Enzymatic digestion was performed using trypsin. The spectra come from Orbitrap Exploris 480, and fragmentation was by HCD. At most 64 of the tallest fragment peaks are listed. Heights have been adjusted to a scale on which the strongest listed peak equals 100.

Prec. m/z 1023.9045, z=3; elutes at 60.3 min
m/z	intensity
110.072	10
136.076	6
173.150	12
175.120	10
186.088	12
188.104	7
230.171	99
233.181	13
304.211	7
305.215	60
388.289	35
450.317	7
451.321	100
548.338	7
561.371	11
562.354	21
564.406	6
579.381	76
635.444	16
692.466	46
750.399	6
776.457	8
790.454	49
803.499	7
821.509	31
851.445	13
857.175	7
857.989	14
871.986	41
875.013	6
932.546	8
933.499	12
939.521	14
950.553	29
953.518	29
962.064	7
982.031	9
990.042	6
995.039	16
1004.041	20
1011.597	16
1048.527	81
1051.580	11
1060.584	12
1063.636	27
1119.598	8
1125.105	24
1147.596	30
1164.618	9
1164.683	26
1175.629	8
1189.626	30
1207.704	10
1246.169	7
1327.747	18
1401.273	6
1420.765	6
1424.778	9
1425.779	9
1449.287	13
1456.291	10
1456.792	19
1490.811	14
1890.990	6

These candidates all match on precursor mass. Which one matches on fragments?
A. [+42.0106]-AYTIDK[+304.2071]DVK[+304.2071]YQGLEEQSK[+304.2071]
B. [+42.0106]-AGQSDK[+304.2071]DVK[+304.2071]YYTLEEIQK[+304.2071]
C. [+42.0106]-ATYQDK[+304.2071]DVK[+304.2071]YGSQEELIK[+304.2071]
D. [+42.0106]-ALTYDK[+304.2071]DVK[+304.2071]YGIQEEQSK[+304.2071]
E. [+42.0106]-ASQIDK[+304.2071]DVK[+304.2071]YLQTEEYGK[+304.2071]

The peptide is [+42.0106]-AGQSDK[+304.2071]DVK[+304.2071]YYTLEEIQK[+304.2071] (B). Number of matched b and y ions: 1 for A, 22 for B, 5 for C, 1 for D and 1 for E.

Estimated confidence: firm
Marked peaks: immonium Y = 136.08, int GQ = 186.09, intact tag = 305.22, y(1) = 451.32, int DK[+304.2071] = 548.34, y(2)-H2O = 561.37, y(2)-NH3 = 562.35, y(2) = 579.38, y(3) = 692.47, int SDK[+304.2071]D = 750.40, b(9)²⁺ = 790.45, y(4)-H2O = 803.50, y(4) = 821.51, b(10)²⁺ = 871.99, y(5)-H2O = 932.55, b(6) = 933.50, y(5) = 950.55, b(11)²⁺ = 953.52, y(10)²⁺ = 962.06, b(12)-H2O²⁺ = 995.04, b(12)²⁺ = 1004.04, y(11)²⁺ = 1011.60, b(7) = 1048.53, b(13)-H2O²⁺ = 1051.58, b(13)²⁺ = 1060.58, y(6) = 1063.64, a(8) = 1119.60, b(14)²⁺ = 1125.11, b(8) = 1147.60, y(7) = 1164.68, b(15)²⁺ = 1189.63, b(16)²⁺ = 1246.17, y(8) = 1327.75, y(9) = 1490.81